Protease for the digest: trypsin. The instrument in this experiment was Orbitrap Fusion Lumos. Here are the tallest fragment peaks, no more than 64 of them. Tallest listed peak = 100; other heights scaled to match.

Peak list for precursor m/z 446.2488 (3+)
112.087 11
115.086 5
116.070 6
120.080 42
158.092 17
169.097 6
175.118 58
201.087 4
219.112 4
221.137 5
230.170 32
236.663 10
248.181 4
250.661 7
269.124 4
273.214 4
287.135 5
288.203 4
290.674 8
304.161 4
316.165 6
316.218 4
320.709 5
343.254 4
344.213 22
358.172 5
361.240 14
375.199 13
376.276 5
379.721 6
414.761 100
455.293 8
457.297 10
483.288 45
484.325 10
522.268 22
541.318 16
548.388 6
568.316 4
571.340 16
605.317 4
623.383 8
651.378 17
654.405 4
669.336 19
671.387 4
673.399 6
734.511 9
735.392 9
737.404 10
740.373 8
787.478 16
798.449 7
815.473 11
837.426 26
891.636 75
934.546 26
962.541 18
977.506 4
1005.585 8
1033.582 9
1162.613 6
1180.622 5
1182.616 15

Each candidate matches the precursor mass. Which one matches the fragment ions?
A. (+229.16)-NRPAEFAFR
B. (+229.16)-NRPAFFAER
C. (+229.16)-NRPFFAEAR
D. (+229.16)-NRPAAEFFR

Chosen: B ((+229.16)-NRPAFFAER).

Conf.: 99%
Marked peaks:
* 112.09 = imm(R-NH3)
* 120.08 = imm(F)
* 158.09 = y_1-NH3
* 169.10 = internal PA
* 175.12 = y_1
* 201.09 = internal AE
* 219.11 = internal AF
* 230.17 = cleaved tag
* 250.66 = b_2++
* 287.14 = y_2-NH3
* 290.67 = b_3-NH3++
* 304.16 = y_2
* 316.17 = internal PAF
* 316.22 = a_1
* 344.21 = b_1
* 358.17 = y_3-NH3
* 375.20 = y_3
* 483.29 = b_2-NH3
* 522.27 = y_4
* 651.38 = b_4-NH3
* 669.34 = y_5
* 740.37 = y_6
* 787.48 = a_5
* 798.45 = b_5-NH3
* 815.47 = b_5
* 837.43 = y_7
* 934.55 = a_6
* 962.54 = b_6
* 1005.59 = a_7
* 1033.58 = b_7
* 1162.61 = b_8